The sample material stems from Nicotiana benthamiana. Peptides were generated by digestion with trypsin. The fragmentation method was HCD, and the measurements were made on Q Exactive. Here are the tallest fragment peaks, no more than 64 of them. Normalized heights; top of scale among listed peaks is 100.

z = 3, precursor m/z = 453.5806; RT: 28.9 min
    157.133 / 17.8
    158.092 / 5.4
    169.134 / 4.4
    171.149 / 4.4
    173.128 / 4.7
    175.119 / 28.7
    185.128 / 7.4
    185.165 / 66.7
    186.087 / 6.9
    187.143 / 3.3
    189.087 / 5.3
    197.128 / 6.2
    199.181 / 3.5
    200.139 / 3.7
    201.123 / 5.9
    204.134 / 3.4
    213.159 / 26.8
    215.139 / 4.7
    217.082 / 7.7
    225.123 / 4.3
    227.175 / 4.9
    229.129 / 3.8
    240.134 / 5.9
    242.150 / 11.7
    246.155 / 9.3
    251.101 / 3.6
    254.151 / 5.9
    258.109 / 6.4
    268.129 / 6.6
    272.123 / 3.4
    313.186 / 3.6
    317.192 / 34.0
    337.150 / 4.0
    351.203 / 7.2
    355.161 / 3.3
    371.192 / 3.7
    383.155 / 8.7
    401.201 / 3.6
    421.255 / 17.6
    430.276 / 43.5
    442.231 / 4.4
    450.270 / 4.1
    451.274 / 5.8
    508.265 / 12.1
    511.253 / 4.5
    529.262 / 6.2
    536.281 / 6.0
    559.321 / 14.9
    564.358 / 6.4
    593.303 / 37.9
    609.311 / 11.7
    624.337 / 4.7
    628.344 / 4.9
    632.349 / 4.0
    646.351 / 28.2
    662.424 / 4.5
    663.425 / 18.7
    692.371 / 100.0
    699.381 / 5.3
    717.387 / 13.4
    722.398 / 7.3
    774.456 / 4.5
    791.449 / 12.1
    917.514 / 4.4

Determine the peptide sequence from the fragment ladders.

Precursor m/z 453.5806 at 3+ works out to 1357.720 Da neutral mass.

The y-ion series, read from the C-terminus, with a start of 19.018 (water plus a proton):
y1 175.119: +156.101 = R
y2 246.155: +71.036 = A
y3 317.192: +71.037 = A
y4 430.276: +113.084 = L/I
y5 559.321: +129.045 = E
y6 646.351: +87.030 = S
y7 717.387: +71.036 = A
y9 917.514: +200.127 = a gap (could be L/I + S, or T + V, in either order)
MH+ - last y ion: 441.21 = a stretch of undetermined residues

Beginning at a proton (1.007), read the b ions from the N-terminus:
b2 185.128: +184.121 = a gap (could be A + L/I, in either order)
b3 313.186: +128.058 = Q
b4 442.231: +129.045 = E
b5 529.262: +87.031 = S

Given the precursor mass, the b ion at 529.262 and the y ion at 717.387 break bonds that are 113.09 apart: L/I

Together the steps give {184.121}QESLASELAAR, with each open stretch written as its mass. Each L may be isoleucine.

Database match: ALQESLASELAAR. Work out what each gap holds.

AL weighs 184.121, for the gap of 184.121.
Its calculated mass is 1357.720 Da, and the precursor gives 1357.720.

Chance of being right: 0.99
Peak annotations:
175.119  y1
246.155  y2
317.192  y3
430.276  y4
559.321  y5
646.351  y6
717.387  y7
917.514  y9
185.128  b2
313.186  b3
442.231  b4
529.262  b5
158.092  y1-NH3
229.129  y2-NH3
628.344  y6-H2O
699.381  y7-H2O
511.253  b5-H2O
624.337  b6-H2O
157.133  a2
371.192  int LQE
401.201  int ESLA
Further peaks fit a co-eluting peptide: LVVGDVFR (2+), giving b2 213.159, y3 421.255, y4 536.281, y5 593.303, y6 692.371